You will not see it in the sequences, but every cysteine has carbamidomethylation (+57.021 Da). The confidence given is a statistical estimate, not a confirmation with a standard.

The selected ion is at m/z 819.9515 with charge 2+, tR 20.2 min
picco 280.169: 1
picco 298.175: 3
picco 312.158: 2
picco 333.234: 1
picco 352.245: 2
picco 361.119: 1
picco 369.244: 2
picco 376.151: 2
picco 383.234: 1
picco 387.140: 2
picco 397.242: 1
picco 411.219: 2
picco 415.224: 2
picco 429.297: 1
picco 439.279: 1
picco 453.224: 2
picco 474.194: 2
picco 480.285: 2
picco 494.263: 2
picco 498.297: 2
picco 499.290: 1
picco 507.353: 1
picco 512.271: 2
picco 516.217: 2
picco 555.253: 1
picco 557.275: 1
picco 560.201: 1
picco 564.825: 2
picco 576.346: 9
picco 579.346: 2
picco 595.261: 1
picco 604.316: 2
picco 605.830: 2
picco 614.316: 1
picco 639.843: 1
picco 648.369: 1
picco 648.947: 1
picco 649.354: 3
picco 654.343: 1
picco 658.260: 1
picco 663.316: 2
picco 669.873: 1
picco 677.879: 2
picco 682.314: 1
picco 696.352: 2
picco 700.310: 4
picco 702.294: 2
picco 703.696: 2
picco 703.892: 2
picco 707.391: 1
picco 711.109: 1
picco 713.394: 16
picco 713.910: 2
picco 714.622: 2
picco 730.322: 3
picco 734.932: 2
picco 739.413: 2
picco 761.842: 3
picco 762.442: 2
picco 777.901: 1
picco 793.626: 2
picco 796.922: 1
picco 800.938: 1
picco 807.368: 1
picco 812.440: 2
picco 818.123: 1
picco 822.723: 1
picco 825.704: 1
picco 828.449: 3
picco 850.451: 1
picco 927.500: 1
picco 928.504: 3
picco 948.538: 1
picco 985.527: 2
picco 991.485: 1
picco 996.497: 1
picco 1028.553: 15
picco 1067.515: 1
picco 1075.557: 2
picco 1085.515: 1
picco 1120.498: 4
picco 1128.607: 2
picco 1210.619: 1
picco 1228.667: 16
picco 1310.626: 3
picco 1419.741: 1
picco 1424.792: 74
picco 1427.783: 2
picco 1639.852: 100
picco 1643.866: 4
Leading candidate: DVPVTVTVHDFPGKK
Assignment confidence: 0.90
Alternatives: none found
Modified residues: none
Molecular formula: C75H119N19O22
Theoretical neutral mass: 1637.8777 Da
Precursor error: +6.5 ppm
Explained intensity: 37%
Bonds covered: 11 of 14
Precursor neutral mass: 1637.888 Da
Specificity: one end was not made by the enzyme
Peak identities: y5 at 576.346; y7 +HD at 828.449; y8 +V at 927.500; y9 +T at 1028.553; y11 +TV at 1228.667; y13 +PV at 1424.792; y14^2 +V at 762.442; b3 +DVP at 312.158; b4 +V at 411.219; b5 +T at 512.271; b11 at 1210.619; b12^2 +P at 654.343; y11-H2O^2 at 605.830; y13-H2O^2 at 703.892; b5-H2O at 494.263; internal-PVT at 298.175; internal-VPVT at 397.242

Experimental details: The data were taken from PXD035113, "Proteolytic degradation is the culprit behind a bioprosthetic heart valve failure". The material is from Homo sapiens. Digestion protease: trypsin. Analysis was carried out on maXis.